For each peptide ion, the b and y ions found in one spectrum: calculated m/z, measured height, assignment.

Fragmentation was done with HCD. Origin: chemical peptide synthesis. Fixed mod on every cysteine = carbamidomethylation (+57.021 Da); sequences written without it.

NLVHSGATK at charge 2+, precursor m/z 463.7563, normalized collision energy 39
147.113 ... 55 "y1"
228.134 ... 68 "b2"
248.160 ... 29 "y2"
300.659 ... 43 "y6²⁺"
319.198 ... 4 "y3"
327.203 ... 16 "b3"
350.193 ... 5 "y7²⁺"
376.219 ... 36 "y4"
463.251 ... 100 "y5"
464.262 ... 20 "b4"
600.310 ... 85 "y6"
679.352 ... 4 "b7"
699.378 ... 47 "y7"

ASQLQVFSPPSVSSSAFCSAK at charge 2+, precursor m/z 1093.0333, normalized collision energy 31
147.113 ... 2 "y1"
287.135 ... 21 "b3"
305.182 ... 3 "y3"
400.219 ... 18 "b4"
465.213 ... 7 "y4"
528.278 ... 15 "b5"
612.281 ... 8 "y5"
627.346 ... 12 "b6"
662.814 ... 9 "y13²⁺"
683.318 ... 6 "y6"
770.350 ... 6 "y7"
774.414 ... 5 "b7"
857.382 ... 6 "y8"
861.446 ... 8 "b8"
944.414 ... 15 "y9"
1043.483 ... 4 "y10"
1130.515 ... 4 "y11"
1227.567 ... 12 "y12"
1324.620 ... 100 "y13"
1411.652 ... 34 "y14"
1558.721 ... 27 "y15"
1657.789 ... 11 "y16"

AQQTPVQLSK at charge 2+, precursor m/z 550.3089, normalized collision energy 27
147.113 ... 5 "y1"
200.103 ... 82 "b2"
234.145 ... 11 "y2"
328.162 ... 17 "b3"
336.208 ... 9 "y6²⁺"
347.229 ... 9 "y3"
386.732 ... 1 "y7²⁺"
429.209 ... 16 "b4"
450.761 ... 7 "y8²⁺"
475.287 ... 12 "y4"
514.790 ... 5 "y9²⁺"
574.356 ... 3 "y5"
671.409 ... 92 "y6"
753.389 ... 2 "b7"
772.456 ... 65 "y7"
866.473 ... 4 "b8"
900.515 ... 100 "y8"
953.505 ... 1 "b9"

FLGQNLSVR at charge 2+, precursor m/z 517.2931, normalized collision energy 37
175.119 ... 11 "y1"
261.160 ... 9 "b2"
274.187 ... 3 "y2"
318.181 ... 2 "b3"
358.706 ... 1 "y6²⁺"
361.219 ... 11 "y3"
443.759 ... 1 "y8²⁺"
446.240 ... 1 "b4"
474.303 ... 7 "y4"
560.283 ... 1 "b5"
588.346 ... 18 "y5"
673.367 ... 1 "b6"
716.405 ... 8 "y6"
773.426 ... 100 "y7"
886.510 ... 11 "y8"

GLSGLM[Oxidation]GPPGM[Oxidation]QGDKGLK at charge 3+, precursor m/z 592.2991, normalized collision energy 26
147.113 ... 5 "y1"
159.113 ... 1 "y3²⁺"
171.113 ... 26 "b2"
223.160 ... 2 "y4²⁺"
258.145 ... 16 "b3"
315.166 ... 8 "b4"
317.218 ... 2 "y3"
428.250 ... 9 "b5"
445.313 ... 7 "y4"
475.242 ... 1 "y9²⁺"
523.769 ... 6 "y10²⁺"
572.295 ... 36 "y11²⁺"
575.286 ... 8 "b6"
600.806 ... 88 "y12²⁺"
632.307 ... 4 "b7"
674.323 ... 85 "y13²⁺"
730.865 ... 14 "y14²⁺"
745.420 ... 4 "y7"
759.376 ... 42 "y15²⁺"
802.892 ... 100 "y16²⁺"
949.477 ... 2 "y9"
1046.530 ... 4 "y10"
1200.604 ... 2 "y12"

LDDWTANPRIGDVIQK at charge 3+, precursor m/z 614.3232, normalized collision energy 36
147.113 ... 94 "y1"
229.118 ... 100 "b2"
275.171 ... 88 "y2"
344.145 ... 74 "b3"
388.255 ... 28 "y3"
487.324 ... 44 "y4"
513.309 ... 24 "y9²⁺"
570.330 ... 11 "y10²⁺"
605.849 ... 49 "y11²⁺"
656.373 ... 100 "y12²⁺"
659.372 ... 10 "y6"
749.412 ... 49 "y13²⁺"
806.926 ... 49 "y14²⁺"
864.439 ... 37 "y15²⁺"
1025.610 ... 59 "y9"
1139.653 ... 37 "y10"
1210.690 ... 34 "y11"
1453.707 ... 20 "b13"

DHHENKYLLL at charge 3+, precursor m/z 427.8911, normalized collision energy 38
132.102 ... 58 "y1"
195.580 ... 4 "b3²⁺"
245.186 ... 7 "y2"
253.093 ... 100 "b2"
260.101 ... 2 "b4²⁺"
317.122 ... 6 "b5²⁺"
325.218 ... 4 "y5²⁺"
390.152 ... 39 "b3"
462.702 ... 8 "b7²⁺"
519.195 ... 17 "b4"
633.238 ... 15 "b5"
761.333 ... 8 "b6"
924.396 ... 1 "b7"
1037.480 ... 1 "b8"

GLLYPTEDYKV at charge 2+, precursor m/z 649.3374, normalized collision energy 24
118.086 ... 1 "y1"
171.113 ... 10 "b2"
246.181 ... 3 "y2"
284.197 ... 52 "b3"
409.245 ... 3 "y3"
426.211 ... 12 "y7²⁺"
447.260 ... 12 "b4"
507.743 ... 14 "y8²⁺"
524.271 ... 1 "y4"
544.313 ... 1 "b5"
564.285 ... 3 "y9²⁺"
645.361 ... 1 "b6"
653.314 ... 1 "y5"
754.362 ... 3 "y6"
774.403 ... 1 "b7"
851.415 ... 100 "y7"
889.430 ... 1 "b8"
1014.478 ... 35 "y8"
1052.494 ... 2 "b9"
1127.562 ... 9 "y9"

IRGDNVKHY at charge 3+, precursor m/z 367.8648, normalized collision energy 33
182.081 ... 30 "y1"
221.624 ... 7 "b4²⁺"
270.192 ... 13 "b2"
273.655 ... 6 "y4²⁺"
278.646 ... 6 "b5²⁺"
319.140 ... 96 "y2"
327.214 ... 7 "b3"
442.241 ... 100 "b4"
447.235 ... 33 "y3"
546.303 ... 21 "y4"
556.284 ... 76 "b5"
655.352 ... 8 "b6"
783.447 ... 29 "b7"

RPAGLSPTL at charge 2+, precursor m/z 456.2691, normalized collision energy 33
132.102 ... 18 "y1"
233.150 ... 7 "y2"
248.156 ... 1 "b5²⁺"
254.161 ... 1 "b2"
291.672 ... 4 "b6²⁺"
325.198 ... 2 "b3"
330.202 ... 15 "y3"
340.198 ... 6 "b7²⁺"
382.220 ... 5 "b4"
390.722 ... 2 "b8²⁺"
417.234 ... 2 "y4"
495.304 ... 20 "b5"
582.336 ... 100 "b6"
679.389 ... 1 "b7"
780.436 ... 22 "b8"